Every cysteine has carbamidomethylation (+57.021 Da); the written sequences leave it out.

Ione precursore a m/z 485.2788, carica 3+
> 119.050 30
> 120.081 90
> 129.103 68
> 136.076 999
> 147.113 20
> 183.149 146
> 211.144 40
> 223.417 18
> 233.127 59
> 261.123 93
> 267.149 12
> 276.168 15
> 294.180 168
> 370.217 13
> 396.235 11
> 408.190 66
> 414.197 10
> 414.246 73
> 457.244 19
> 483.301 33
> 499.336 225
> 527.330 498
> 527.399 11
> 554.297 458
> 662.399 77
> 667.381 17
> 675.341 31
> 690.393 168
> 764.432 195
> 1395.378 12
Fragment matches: 147.113 [y1 +K]; 294.180 [y2 +F]; 457.244 [y3 +Y]; 554.297 [y4 +P]; 667.381 [y5 +L]; 764.432 [y6 +P]; 414.246 [b4]; 527.330 [b5 +L]; 690.393 [b6 +Y]; 129.103 [y1-H2O]; 276.168 [y2-H2O]; 396.235 [b4-H2O]; 499.336 [a5]; 662.399 [a6]; 183.149 [PL-CO internal]; 211.144 [PL internal]; 233.127 [YP-CO internal]; 261.123 [YP internal]; 408.190 [PYF internal]; 120.081 [imm F]; 136.076 [imm Y]
Rank 1: RGVTLYPLPYFK
Estimated probability: 0.99
Modifications: none | Chemical formula: C72H108N16O16 | Monoisotopic mass: 1452.8129 Da | Explained intensity: 95% | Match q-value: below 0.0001 | Protein match: 2-oxoacid oxidoreductase (ferredoxin) (NVIE_029480, A0A060HUY1) | Residues: 141-152 | Protein's organism: Nitrososphaera viennensis | Neutral mass: 1452.815 Da | Residues whose order the peaks leave open: R1-T4

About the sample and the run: The specimen is from Nitrososphaera viennensis EN76. Experimental condition: strain: EN76; material: cells; treatment: copper limitation (TETA chelator); time: 13 days; extract: TRIzol protein extract. For digestion, trypsin was used. Measurements were performed with Q Exactive Plus as the instrument. Processing: isotope clusters collapsed and converted to charge 1; other peaks left as measured.